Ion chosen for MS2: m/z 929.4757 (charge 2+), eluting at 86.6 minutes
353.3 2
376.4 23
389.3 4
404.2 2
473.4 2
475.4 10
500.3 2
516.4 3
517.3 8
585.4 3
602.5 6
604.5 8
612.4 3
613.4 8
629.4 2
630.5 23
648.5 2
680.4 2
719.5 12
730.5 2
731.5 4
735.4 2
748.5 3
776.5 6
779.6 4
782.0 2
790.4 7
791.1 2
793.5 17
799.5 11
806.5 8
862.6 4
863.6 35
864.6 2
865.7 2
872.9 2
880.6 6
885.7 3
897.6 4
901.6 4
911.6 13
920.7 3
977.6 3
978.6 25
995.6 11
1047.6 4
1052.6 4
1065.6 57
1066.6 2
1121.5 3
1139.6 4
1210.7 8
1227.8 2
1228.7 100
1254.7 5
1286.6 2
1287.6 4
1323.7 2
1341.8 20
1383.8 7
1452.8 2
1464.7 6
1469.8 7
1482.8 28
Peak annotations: {"y(1) +K(tmt)": 376.4, "y(2) +V": 475.4, "y(3) +E": 604.5, "y(4) +D": 719.5, "y(5) +S": 806.5, "y(6) +G": 863.6, "y(7) +D": 978.6, "y(8) +S": 1065.6, "y(9) +Y": 1228.7, "y(10) +I": 1341.8, "y(11) +Q": 1469.8, "y(12)++ +Q": 799.5, "b(3) +LFQ": 389.3, "b(4) +Q": 517.3, "b(5) +I": 630.5, "b(6) +Y": 793.5, "b(7) +S": 880.6, "b(8) +D": 995.6, "b(9) +G": 1052.6, "b(10) +S": 1139.6, "b(11) +D": 1254.7, "b(12) +E": 1383.8, "b(13) +V": 1482.8, "y(8)-H2O": 1047.6, "y(9)-H2O": 1210.7, "y(10)-H2O": 1323.7, "y(11)-NH3": 1452.8, "b(4)-NH3": 500.3, "b(5)-H2O": 612.4, "b(5)-NH3": 613.4, "b(6)-NH3": 776.5, "b(7)-H2O": 862.6, "b(8)-H2O": 977.6, "b(10)-H2O": 1121.5, "b(13)-H2O": 1464.7, "a(5)": 602.5, "prec-H2O++": 920.7, "y(6) isotope": 864.6, "y(8) isotope": 1066.6}
Candidate peptides:
1) LFQQIYSDGSDEVK(tmt) (confident)
Chemical formula: C80[13C]4H129N18[15N]O28
Theoretical neutral mass: 1856.9359 Da
Precursor mass error: +0.5 ppm
Share of listed intensity explained: 86%
Bond coverage: 12 of 13
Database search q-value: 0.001
Protein match: Protein SGT1 homolog (SUGT1, Q9Y2Z0)
Position in protein: 312-325
Organism: Homo sapiens
Neutral mass: 1856.937 Da

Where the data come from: The biological material was derived from Homo sapiens. Conditions of this sample: run type: fraction series; strain: Jurkat; material: cells; health: T-cell acute lymphoblastic leukemia cell line; time: 4 hours; tmt channels: vehicle (DMSO) x3, ALV1 1 µM, ALV2 1 µM; fraction: 17. The peptides result from digestion with trypsin. Fragmentation by CID; spectra measured on Orbitrap Fusion Lumos. Fragment tolerance: 0.5 m/z.